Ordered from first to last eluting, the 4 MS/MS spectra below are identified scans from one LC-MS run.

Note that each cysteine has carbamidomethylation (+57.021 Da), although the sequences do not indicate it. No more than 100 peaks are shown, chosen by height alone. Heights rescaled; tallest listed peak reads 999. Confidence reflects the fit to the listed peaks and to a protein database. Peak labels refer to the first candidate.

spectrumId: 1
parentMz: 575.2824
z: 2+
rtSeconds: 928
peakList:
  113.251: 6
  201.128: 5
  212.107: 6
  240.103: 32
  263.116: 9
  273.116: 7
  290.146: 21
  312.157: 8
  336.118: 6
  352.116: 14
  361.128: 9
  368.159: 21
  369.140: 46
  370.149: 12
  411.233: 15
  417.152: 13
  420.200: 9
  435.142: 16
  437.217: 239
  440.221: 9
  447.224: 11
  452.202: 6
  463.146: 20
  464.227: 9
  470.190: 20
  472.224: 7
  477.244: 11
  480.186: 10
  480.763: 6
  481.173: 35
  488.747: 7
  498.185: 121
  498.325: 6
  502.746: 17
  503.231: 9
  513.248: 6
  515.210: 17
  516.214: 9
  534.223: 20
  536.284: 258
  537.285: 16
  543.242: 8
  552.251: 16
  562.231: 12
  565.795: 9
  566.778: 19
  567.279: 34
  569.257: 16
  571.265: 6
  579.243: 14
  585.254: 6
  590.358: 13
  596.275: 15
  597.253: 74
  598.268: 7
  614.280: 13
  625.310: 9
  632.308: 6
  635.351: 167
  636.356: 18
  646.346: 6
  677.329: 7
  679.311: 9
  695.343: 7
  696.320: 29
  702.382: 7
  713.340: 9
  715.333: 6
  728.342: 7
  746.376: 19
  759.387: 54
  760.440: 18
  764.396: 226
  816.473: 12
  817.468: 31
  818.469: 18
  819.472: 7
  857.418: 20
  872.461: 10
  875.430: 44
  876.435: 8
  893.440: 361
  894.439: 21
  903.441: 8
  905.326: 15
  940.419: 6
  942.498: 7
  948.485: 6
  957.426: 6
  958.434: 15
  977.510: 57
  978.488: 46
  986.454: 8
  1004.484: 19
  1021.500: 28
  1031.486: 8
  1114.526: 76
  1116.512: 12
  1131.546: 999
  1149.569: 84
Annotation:
m/z 290.146: y(2) +DR
m/z 437.217: y(3) +F
m/z 536.284: y(4) +V
m/z 635.351: y(5) +V
m/z 764.396: y(6) +E
m/z 893.440: y(7) +E
m/z 447.224: y(7) 2+
m/z 1021.500: y(8) +Q
m/z 515.210: b(4)
m/z 614.280: b(5) +V
m/z 713.340: b(6) +V
m/z 273.116: y(2)-NH3
m/z 746.376: y(6)-H2O
m/z 875.430: y(7)-H2O
m/z 1004.484: y(8)-NH3
m/z 502.746: y(8)-NH3 2+
m/z 368.159: b(3)-H2O
m/z 369.140: b(3)-NH3
m/z 498.185: b(4)-NH3
m/z 596.275: b(5)-H2O
m/z 597.253: b(5)-NH3
m/z 695.343: b(6)-H2O
m/z 696.320: b(6)-NH3
m/z 957.426: b(8)-H2O
m/z 516.214: b(4) 13C
m/z 537.285: y(4) 13C
m/z 636.356: y(5) 13C
m/z 876.435: y(7)-H2O 13C
m/z 894.439: y(7) 13C
Call: QQEEVVFDR
Confidence in the match: very high, 99%
Precursor error: +3.5 ppm
Explained intensity: 47%
Bond coverage: 7 of 8

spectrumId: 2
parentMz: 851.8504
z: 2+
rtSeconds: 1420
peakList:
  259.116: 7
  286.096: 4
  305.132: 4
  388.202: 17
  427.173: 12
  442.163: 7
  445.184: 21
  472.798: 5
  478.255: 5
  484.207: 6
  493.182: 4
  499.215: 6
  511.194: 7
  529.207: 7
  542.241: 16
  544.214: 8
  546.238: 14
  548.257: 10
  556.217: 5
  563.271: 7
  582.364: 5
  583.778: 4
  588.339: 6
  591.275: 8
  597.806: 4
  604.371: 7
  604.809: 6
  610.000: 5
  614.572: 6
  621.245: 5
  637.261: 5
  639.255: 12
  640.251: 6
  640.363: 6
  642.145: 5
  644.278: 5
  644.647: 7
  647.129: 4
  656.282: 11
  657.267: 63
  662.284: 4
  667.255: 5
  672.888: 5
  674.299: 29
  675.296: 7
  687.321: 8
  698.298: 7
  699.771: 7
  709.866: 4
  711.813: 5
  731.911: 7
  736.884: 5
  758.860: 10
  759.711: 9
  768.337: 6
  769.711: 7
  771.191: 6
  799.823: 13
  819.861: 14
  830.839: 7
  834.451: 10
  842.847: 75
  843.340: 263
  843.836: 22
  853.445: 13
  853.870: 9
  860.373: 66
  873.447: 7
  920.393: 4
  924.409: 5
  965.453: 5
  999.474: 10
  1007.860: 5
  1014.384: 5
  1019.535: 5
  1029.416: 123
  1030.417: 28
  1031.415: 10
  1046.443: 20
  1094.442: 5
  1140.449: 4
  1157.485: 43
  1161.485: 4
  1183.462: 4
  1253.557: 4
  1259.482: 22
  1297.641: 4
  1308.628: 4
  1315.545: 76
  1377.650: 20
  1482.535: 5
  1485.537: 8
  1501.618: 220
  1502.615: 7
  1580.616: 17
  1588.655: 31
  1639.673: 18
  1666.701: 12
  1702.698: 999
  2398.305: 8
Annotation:
m/z 542.241: y(4)
m/z 657.267: y(5) +D
m/z 843.340: y(7) +GE
m/z 1029.416: y(8) +W
m/z 1157.485: y(9) +Q
m/z 1315.545: y(11) +GT
m/z 1501.618: y(12) +W
m/z 1588.655: y(13) +S
m/z 445.184: b(4)
m/z 546.238: b(5) +T
m/z 674.299: b(6) +Q
m/z 860.373: b(7) +W
m/z 1046.443: b(9) +GE
m/z 1161.485: b(10) +D
m/z 305.132: y(2)-NH3
m/z 639.255: y(5)-H2O
m/z 1140.449: y(9)-NH3
m/z 621.245: y(10)-NH3 2+
m/z 427.173: b(4)-H2O
m/z 529.207: b(5)-NH3
m/z 656.282: b(6)-H2O
m/z 819.861: p-CH4SO 2+
m/z 842.847: p-H2O 2+
m/z 1702.698: p
m/z 675.296: b(6) 13C
m/z 1030.417: y(8) 13C
m/z 1031.415: y(8) 13C2
m/z 1502.615: y(12) 13C
Call: NSWGTQWGEDGYM[Oxidation]R
Confidence in the match: very high, 99%
Precursor error: +1.2 ppm
Explained intensity: 80%
Bond coverage: 9 of 13

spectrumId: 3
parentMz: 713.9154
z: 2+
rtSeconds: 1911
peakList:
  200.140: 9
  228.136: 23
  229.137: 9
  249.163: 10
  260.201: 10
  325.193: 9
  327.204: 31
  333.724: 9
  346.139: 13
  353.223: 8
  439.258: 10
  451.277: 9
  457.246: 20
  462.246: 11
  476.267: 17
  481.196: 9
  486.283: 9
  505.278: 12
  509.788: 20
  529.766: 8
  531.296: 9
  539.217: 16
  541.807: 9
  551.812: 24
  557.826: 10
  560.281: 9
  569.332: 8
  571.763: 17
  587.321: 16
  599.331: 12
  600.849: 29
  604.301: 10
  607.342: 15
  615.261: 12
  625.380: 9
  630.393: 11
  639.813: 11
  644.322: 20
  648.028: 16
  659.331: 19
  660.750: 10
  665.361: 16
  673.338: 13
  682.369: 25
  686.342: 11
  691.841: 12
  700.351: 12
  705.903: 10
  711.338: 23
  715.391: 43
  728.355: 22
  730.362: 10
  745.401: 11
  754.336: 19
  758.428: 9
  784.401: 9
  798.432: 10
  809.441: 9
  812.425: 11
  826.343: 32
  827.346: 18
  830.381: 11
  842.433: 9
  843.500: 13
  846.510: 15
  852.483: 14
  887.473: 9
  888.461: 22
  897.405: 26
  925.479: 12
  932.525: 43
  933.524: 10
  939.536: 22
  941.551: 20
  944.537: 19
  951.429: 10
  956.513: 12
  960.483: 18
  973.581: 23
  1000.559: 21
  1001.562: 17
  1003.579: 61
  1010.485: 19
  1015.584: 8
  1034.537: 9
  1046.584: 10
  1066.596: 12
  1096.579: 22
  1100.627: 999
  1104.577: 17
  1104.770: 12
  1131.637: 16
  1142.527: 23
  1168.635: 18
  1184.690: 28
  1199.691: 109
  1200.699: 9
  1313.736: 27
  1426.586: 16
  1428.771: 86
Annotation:
m/z 260.201: y(2) +LK
m/z 932.525: y(8)
m/z 1003.579: y(9) +A
m/z 1100.627: y(10) +P
m/z 1199.691: y(11) +V
m/z 1313.736: y(12) +N
m/z 228.136: b(2) +IN
m/z 327.204: b(3) +V
m/z 812.425: b(8)
m/z 541.807: y(10)-H2O 2+
m/z 665.361: b(7)-H2O
m/z 200.140: a(2)
m/z 615.261: int. PASTEE
m/z 933.524: y(8) 13C
m/z 1200.699: y(11) 13C
Call: INVPASTEELILK
Confidence in the match: very high, 99%
Precursor error: +5.8 ppm
Explained intensity: 51%
Bond coverage: 7 of 12

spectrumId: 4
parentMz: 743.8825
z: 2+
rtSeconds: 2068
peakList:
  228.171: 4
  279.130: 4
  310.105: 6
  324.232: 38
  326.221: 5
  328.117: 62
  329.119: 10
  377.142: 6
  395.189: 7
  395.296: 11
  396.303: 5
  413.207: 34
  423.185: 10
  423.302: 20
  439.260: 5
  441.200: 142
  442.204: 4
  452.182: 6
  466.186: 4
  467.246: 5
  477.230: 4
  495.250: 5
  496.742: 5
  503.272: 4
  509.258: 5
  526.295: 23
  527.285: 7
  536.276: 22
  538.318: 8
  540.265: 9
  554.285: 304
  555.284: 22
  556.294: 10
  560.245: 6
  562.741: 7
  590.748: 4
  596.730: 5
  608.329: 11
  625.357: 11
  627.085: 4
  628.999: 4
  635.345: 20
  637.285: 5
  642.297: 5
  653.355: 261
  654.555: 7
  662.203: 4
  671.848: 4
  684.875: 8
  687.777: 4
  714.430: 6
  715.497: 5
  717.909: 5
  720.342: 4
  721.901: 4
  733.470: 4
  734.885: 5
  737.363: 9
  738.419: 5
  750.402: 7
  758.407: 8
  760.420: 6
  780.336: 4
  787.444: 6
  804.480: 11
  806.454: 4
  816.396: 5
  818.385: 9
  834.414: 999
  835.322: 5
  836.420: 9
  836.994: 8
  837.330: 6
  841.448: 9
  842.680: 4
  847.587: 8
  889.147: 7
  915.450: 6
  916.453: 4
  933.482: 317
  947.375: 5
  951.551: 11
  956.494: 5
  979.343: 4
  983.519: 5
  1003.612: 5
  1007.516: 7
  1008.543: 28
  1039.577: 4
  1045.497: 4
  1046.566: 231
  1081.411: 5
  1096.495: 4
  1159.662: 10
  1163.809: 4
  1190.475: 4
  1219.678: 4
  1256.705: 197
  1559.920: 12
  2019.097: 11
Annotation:
m/z 737.363: y(6)
m/z 834.414: y(7) +P
m/z 933.482: y(8) +V
m/z 467.246: y(8) 2+
m/z 1046.566: y(9) +L
m/z 1159.662: y(10) +I
m/z 1256.705: y(11) +P
m/z 328.117: b(3) +DDP
m/z 441.200: b(4) +I
m/z 554.285: b(5) +L
m/z 653.355: b(6) +V
m/z 750.402: b(7) +P
m/z 816.396: y(7)-H2O
m/z 310.105: b(3)-H2O
m/z 423.185: b(4)-H2O
m/z 536.276: b(5)-H2O
m/z 635.345: b(6)-H2O
m/z 413.207: a(4)
m/z 625.357: a(6)
m/z 734.885: p-H2O 2+
m/z 324.232: int. PIL
m/z 423.302: int. PILV
m/z 439.260: int. DPIL
m/z 329.119: b(3) 13C
m/z 442.204: b(4) 13C
m/z 555.284: b(5) 13C
Call: DDPILVPSFNDVR
Confidence in the match: high, 90%
Precursor error: +2.7 ppm
Explained intensity: 85%
Bond coverage: 6 of 12

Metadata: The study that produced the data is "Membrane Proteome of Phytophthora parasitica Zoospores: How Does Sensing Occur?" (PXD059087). This sample is of Phytophthora nicotianae origin. The protease used was trypsin. Spectra from timsTOF Pro.